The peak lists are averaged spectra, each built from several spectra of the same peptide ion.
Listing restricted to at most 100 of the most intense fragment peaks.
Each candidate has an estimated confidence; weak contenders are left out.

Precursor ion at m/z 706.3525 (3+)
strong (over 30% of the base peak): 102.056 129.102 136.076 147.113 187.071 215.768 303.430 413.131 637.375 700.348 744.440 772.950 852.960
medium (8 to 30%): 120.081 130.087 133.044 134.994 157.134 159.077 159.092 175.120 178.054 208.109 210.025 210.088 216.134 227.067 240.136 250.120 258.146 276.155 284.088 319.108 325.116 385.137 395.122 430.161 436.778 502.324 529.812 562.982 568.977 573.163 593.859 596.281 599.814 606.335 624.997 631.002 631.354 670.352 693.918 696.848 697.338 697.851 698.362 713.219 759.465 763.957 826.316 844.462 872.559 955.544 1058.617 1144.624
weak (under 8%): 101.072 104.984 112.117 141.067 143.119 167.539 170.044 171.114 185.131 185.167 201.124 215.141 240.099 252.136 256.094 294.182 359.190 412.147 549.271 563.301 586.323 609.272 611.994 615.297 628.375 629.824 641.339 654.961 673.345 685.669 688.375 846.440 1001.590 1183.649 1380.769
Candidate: Q[Gln->pyro-Glu]DGEC[Carbamidomethyl]GTLSKGELKELLEK (near certain)
Formula: C89H149N23O34S
Bonds covered: 15 of 18
Order not fixed by the main ion series: Q1-D2, K14-E15
Labelled peaks: 102.06 imm. E, 129.10 y1-H2O+, 130.09 y1-NH3+, 133.04 imm. C(cam), 141.07 int. GT-H2O, 147.11 y1+, 159.08 int. GT, 187.07 int. GE, 201.12 int. LS, 215.14 int. TL, 216.13 int. SK, 227.07 b2+, 256.09 a3+, 258.15 y2-H2O+, 276.16 y2+, 284.09 b3+, 319.11 int. C[Carbamidomethyl]GT, 359.19 int. GTLS, 385.14 a4+, 395.12 b4-H2O+, 413.13 b4+, 436.78 y7++, 502.32 y4+, 529.81 y9++, 573.16 b5+, 593.86 y10++, 611.99 y16+++, 628.38 y11-H2O++, 631.00 y17+++, 637.38 y11++, 693.92 y12++, 700.35 parent-H2O+++, 713.22 b7-H2O+, 744.44 y13++, 759.47 y6+, 772.95 y14++, 826.32 b8-H2O+, 844.46 y15-NH3++, 852.96 y15++, 872.56 y7+, 1001.59 y8+, 1058.62 y9+

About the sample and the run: Species: Escherichia coli. Fragmentation used: HCD.